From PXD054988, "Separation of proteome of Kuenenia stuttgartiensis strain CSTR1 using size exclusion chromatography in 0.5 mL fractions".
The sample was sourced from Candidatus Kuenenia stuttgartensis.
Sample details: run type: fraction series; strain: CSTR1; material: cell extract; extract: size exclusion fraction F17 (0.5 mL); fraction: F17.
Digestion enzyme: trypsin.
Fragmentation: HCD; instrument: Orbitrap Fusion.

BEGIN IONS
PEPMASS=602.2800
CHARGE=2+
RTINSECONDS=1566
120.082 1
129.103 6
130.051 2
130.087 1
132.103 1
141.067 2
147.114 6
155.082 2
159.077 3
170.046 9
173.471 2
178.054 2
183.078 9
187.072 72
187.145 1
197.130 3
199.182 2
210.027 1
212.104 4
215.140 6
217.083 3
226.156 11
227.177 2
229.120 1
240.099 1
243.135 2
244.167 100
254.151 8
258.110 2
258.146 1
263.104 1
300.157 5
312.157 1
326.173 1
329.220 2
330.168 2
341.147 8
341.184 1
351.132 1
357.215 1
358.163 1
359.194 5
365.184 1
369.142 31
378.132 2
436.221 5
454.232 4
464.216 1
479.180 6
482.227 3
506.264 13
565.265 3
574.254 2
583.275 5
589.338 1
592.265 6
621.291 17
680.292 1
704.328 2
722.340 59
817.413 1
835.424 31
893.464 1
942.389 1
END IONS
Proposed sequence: [Gln->pyro-Glu]-QAGEITDFDPK, 99%
Mods: cyclisation to pyroglutamate on the N-terminus
Elemental formula: C53H78N12O20
Bonds covered: 9 of 10
From protein: 3-oxoacyl-(Acyl-carrier-protein) synthase, KASII (KsCSTR_20960, A0A6G7GPN6)
Measured neutral mass: 1202.545 Da
Residues whose order the peaks leave open: Q1-A2
Peak assignments: 244.167 [y2], 187.072 [int. GE], 722.340 [y6], 369.142 [b4], 835.424 [y7], 621.291 [y5], 506.264 [y4], 226.156 [y2-H2O], 183.078 [b2], 341.147 [a4], 479.180 [int. TDFD], 215.140 [int. IT], 129.103 [y1-H2O], 147.114 [y1], 359.194 [y3], 583.275 [b6], 300.157 [int. GEI], 212.104 [a3], 454.232 [a5], 197.130 [int. IT-H2O], 217.083 [int. TD], 159.077 [int. GE-CO], 482.227 [b5], 565.265 [b6-H2O], 243.135 [int. EI], 258.110 [int. AGE], 155.082 [a2], 378.132 [int. DFD], 704.328 [y6-H2O], 330.168 [int. ITD], 240.099 [b3], 263.104 [int. DF], 130.087 [y1-NH3], 817.413 [y7-H2O], 187.145 [int. IT-CO], 312.157 [int. ITD-H2O], 351.132 [b4-H2O], 942.389 [b9-H2O], 120.082 [imm F], 341.184 [y3-H2O], 464.216 [b5-H2O], 680.292 [b7-H2O]